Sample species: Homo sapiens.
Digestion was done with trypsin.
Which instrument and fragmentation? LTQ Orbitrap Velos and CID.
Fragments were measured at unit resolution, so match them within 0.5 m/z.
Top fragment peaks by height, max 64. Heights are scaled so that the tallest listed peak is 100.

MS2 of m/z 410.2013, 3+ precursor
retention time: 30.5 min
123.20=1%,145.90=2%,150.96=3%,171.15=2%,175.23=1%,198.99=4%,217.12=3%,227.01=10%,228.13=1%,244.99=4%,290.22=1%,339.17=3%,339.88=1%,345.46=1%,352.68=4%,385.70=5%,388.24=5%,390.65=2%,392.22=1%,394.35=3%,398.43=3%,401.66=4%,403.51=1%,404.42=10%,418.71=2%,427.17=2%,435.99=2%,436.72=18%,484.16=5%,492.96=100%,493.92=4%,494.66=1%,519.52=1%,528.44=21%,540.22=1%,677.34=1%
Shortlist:
1. MLFTGYPEDR 35%
2. something else 65%
Assignments:
492.96: b4 or y8^2
227.01: b2-18
404.42: precursor-18^3
244.99: b2